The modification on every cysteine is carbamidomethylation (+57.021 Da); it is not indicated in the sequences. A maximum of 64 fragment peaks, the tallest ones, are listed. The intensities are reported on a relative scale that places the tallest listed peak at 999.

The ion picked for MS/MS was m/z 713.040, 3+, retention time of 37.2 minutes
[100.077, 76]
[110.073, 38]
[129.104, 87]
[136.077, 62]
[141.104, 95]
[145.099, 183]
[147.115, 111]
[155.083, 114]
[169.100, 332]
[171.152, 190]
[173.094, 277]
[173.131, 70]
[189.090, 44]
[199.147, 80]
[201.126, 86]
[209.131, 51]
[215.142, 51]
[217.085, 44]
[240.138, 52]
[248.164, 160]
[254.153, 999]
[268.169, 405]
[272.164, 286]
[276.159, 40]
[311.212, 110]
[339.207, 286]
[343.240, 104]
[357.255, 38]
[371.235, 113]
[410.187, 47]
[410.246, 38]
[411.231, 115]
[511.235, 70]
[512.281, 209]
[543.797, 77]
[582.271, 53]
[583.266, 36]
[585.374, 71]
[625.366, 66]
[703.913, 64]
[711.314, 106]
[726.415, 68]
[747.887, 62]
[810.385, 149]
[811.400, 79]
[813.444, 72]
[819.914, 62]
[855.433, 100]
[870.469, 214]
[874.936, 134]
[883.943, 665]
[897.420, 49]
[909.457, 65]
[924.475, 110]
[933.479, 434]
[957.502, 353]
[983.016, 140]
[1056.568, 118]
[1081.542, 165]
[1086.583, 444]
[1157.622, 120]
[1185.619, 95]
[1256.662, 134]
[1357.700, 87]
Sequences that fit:
- ATVVGAGSHTAEVSGSTITYTK | 99%
PTMs: none
Molecular formula: C91H149N25O34
Monoisotopic mass: 2136.0699 Da
Matched intensity: 70%
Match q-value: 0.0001
Protein's organism: Carnobacterium maltaromaticum
Observed mass: 2136.098 Da
Residues the ladder does not order: A1-T2, G7-S8
Marked peaks: immonium H (110.073), y1-H2O (129.104), immonium Y (136.077), a2 (145.099), y1 (147.115), b2-H2O (155.083), int VV-CO (171.152), b2 (173.094), int TV-CO (173.131), int ST (189.090), int VV (199.147), int TV (201.126), int TI (215.142), y2 (248.164), b3-H2O (254.153), b3 (272.164), a4 (343.240), b4 (371.235), b5-H2O (410.246), y3 (411.231), y4 (512.281), y5 (625.366), y6 (726.415), y14^2 (747.887), y16-NH3^2 (811.400), y7 (813.444), y16^2 (819.914), y17^2 (855.433), y8 (870.469), y18-H2O^2 (874.936), y18^2 (883.943), y19-H2O^2 (924.475), y19^2 (933.479), y9 (957.502), y20^2 (983.016), y10 (1056.568), b12 (1081.542), y11 (1185.619), y12 (1256.662), y13 (1357.700)

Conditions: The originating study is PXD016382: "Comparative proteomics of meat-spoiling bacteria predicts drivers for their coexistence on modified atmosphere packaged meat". Sample conditions: material: bacterial cells; medium: meat simulation medium; time: exponential growth phase. Proteins were subjected to digestion with trypsin. Spectra from Q Exactive HF-X, fragmentation method HCD.